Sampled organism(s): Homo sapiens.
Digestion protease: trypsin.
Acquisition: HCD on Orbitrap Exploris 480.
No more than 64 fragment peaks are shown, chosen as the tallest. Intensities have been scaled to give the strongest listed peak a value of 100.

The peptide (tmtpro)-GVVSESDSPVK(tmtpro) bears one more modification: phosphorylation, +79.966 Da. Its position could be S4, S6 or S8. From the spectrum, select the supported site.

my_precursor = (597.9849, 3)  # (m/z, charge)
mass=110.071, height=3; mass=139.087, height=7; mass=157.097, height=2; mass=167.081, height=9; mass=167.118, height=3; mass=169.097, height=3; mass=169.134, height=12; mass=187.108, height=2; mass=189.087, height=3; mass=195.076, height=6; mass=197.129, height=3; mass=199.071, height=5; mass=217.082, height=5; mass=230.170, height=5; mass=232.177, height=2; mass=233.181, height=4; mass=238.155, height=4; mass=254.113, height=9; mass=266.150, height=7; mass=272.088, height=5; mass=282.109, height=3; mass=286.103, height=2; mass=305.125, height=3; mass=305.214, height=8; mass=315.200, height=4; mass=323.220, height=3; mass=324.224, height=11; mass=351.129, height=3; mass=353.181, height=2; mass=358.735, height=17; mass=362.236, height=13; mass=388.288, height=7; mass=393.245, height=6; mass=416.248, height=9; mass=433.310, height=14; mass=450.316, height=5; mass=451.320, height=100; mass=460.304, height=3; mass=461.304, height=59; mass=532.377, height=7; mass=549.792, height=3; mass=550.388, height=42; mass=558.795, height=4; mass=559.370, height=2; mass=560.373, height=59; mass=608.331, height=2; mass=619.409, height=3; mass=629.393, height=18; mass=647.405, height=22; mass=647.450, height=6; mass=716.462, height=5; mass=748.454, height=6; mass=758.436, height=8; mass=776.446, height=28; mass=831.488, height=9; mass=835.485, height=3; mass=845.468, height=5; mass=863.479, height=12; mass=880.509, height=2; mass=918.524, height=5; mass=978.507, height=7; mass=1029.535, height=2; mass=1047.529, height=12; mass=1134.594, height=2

Checked against b6 at 863.479 and b7 at 978.507: S8 fits, no fit for S6. b4 at 647.405, b5 at 776.446 and b6 at 863.479 can be explained by S8 but not by S4. The modification is on S8: (tmtpro)-GVVSESDS(ph)PVK(tmtpro).

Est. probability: 99%
Fragment ions:
  169.097 internal VS-H2O
  169.134 internal PV-CO
  187.108 internal VS
  189.087 internal SE-CO
  197.129 internal PV
  199.071 internal SE-H2O
  217.082 internal SE
  305.214 intact tag
  324.224 y3^2+
  358.735 y4-H3PO4^2+
  362.236 b1
  416.248 y5-H3PO4^2+
  433.310 a2
  451.320 y1
  461.304 b2
  532.377 a3
  550.388 y2
  560.373 b3
  619.409 a4
  629.393 b4-H2O
  647.405 b4
  716.462 y4-H3PO4
  748.454 a5
  758.436 b5-H2O
  776.446 b5
  831.488 y5-H3PO4
  835.485 a6
  845.468 b6-H2O
  863.479 b6
  918.524 y6-H3PO4
  978.507 b7
  1047.529 b8-H3PO4
  1134.594 y8-H3PO4